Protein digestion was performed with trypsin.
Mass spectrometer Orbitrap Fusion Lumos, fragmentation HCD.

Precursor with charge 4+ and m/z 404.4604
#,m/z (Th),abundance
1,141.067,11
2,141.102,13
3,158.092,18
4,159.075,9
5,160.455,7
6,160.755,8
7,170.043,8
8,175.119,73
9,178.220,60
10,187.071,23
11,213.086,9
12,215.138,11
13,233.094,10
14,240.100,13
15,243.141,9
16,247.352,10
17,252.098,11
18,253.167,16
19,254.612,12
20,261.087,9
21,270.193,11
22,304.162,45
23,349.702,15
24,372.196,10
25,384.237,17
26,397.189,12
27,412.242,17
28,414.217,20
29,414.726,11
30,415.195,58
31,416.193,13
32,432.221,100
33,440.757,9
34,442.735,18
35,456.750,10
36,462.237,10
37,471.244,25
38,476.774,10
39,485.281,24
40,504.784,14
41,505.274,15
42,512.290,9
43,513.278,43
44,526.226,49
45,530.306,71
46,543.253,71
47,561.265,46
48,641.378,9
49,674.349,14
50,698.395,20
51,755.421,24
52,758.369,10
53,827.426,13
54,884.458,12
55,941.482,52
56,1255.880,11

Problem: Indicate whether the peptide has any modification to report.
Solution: Yes, it has a diglycine remnant of ubiquitin on K5.

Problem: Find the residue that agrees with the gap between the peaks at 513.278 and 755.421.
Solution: The gap amounts to 242.143; the matching residue is lysine (K) with a diglycine remnant of ubiquitin at residue mass 242.138.

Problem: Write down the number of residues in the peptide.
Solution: 12 residues long.

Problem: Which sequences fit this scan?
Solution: IRNEK(gg)GEIEQER
Posterior probability: 99%

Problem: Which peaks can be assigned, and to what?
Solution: {"158.092": "y1-NH3", "159.075": "internal GE-CO", "175.119": "y1", "187.071": "internal GE", "253.167": "b2-NH3", "270.193": "b2", "304.162": "y2", "384.237": "b3", "415.195": "y3-NH3", "432.221": "y3", "462.237": "b7-H2O²⁺", "471.244": "b7²⁺", "485.281": "a4", "513.278": "b4", "543.253": "y4-H2O", "561.265": "y4", "674.349": "y5", "755.421": "b5", "941.482": "b7"}

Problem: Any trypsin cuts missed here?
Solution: 1, namely after R2.

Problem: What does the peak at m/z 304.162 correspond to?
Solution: The signal at m/z 304.162 is annotated y2: the last 2 residues (ER), charge 1+.

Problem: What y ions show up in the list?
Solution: y1, y2, y3, y4 and y5.

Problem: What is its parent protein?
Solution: Plasma membrane calcium-transporting ATPase 3 (ATP2B3, Q16720), residues 740 to 751; the same sequence is also encoded elsewhere (other genes: 2).